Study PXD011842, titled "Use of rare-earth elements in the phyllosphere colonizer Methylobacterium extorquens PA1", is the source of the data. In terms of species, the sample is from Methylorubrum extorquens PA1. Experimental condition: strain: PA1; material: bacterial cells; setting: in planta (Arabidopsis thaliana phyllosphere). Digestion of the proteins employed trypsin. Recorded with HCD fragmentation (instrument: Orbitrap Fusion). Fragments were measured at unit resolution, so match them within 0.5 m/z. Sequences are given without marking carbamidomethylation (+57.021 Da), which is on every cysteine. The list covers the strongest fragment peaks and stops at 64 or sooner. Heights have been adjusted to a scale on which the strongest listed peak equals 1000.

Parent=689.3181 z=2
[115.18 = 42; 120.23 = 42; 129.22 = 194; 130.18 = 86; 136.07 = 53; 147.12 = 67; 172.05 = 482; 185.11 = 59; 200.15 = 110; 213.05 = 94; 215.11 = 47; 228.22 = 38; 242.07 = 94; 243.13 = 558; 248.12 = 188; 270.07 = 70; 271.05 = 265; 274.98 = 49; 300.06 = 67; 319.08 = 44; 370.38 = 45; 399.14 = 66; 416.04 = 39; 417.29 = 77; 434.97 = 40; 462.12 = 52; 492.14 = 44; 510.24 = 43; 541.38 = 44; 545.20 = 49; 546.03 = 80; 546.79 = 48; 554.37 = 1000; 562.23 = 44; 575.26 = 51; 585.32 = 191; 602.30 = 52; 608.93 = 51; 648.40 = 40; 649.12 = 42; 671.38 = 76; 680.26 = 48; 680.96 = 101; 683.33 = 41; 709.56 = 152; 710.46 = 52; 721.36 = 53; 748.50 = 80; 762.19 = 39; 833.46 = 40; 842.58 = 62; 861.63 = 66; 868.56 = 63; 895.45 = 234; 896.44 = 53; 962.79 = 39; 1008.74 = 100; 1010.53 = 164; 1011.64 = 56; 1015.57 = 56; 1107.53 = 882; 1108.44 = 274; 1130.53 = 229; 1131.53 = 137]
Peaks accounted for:
* 147.12 = y1
* 417.29 = y5
* 709.56 = y7
* 895.45 = y9
* 1010.53 = y10
* 1107.53 = y11
* 554.37 = y11++
* 115.18 = b1
* 172.05 = b2
* 271.05 = b3
* 129.22 = y1-H2O
* 200.15 = y2-H2O
* 243.13 = a3
* 136.07 = imm(Y)
* 710.46 = y7 iso1
* 896.44 = y9 iso1
* 1011.64 = y10 iso1
* 1108.44 = y11 iso1
Hits:
1) (carb)-AGVPDGEYEAAGAK (confidence 85%)
PTMs: carbamylation on the N-terminus; Calculated mass: 1376.6208 Da; Precursor mass error: +0.6 ppm; Bond coverage: 8 of 13; Observed mass: 1376.622 Da; Order not shown by the fragments: G6-E7, Y8-E9, A10-A13